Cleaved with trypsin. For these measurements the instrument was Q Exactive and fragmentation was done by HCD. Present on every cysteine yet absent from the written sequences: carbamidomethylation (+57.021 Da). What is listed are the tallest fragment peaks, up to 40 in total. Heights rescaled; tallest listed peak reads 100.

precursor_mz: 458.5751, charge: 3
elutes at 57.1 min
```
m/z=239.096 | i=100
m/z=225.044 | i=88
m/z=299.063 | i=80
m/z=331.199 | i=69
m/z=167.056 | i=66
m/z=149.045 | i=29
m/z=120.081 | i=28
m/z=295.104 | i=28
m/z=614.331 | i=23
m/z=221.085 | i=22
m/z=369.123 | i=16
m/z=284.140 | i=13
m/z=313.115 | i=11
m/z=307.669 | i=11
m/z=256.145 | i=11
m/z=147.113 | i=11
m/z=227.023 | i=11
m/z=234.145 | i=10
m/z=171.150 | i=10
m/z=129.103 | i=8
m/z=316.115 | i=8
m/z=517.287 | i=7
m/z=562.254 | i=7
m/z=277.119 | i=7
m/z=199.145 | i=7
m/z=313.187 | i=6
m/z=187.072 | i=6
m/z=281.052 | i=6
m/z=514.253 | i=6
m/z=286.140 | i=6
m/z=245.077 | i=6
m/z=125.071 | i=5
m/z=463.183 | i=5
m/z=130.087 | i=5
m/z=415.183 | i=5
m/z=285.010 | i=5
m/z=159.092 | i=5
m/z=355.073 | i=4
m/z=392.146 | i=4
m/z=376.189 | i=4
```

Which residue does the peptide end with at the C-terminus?
Lysine (K).

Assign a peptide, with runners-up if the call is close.
VVADEFVPWPSK, 0.99

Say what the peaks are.
F immonium at 120.08; y1-H2O at 129.10; y1-NH3 at 130.09; y1 at 147.11; W immonium at 159.09; a2 at 171.15; b2 at 199.15; y2 at 234.15; int(VAD) at 286.14; y5²⁺ at 307.67; y3-H2O at 313.19; int(ADE) at 316.12; y3 at 331.20; int(EFV) at 376.19; int(DEF) at 392.15; int(VADE) at 415.18; int(ADEF) at 463.18; b5 at 514.25; y5 at 614.33

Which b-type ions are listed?
b2 and b5.